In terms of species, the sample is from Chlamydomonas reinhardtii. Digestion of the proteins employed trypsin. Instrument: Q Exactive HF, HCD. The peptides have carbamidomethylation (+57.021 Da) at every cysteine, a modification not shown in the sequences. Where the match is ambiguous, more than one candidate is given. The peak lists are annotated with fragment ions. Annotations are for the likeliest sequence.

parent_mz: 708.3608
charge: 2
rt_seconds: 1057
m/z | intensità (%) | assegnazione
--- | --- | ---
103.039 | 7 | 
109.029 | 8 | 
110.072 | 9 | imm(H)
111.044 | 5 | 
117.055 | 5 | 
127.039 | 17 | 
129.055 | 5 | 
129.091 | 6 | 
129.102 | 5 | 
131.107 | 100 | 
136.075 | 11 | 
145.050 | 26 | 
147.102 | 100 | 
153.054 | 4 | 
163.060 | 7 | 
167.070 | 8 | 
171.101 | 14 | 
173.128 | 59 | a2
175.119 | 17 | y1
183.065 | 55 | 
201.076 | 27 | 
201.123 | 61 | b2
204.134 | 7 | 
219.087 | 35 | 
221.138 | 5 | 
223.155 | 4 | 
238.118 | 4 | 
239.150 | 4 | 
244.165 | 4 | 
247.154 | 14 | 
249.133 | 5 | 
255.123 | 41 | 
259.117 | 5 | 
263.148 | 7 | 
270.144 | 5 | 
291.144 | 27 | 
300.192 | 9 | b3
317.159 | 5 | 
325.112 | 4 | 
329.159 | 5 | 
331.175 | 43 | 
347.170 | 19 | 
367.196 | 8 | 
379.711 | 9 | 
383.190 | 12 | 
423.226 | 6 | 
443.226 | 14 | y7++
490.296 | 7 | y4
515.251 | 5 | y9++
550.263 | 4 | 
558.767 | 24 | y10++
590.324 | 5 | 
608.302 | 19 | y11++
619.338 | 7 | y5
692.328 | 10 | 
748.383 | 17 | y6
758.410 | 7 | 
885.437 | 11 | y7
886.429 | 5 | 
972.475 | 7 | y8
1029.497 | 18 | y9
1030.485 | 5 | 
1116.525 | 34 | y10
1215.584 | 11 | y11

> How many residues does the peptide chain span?
Peptide length = 13 residues.

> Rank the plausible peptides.
#1 SLVSGSHEETTLR [secure]

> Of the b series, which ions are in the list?
b2 and b3.

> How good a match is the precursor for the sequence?
The error is +1.3 ppm relative to the theoretical m/z of 708.3599.

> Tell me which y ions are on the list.
y1, y4, y5, y6, y7, y8, y9, y10 and y11.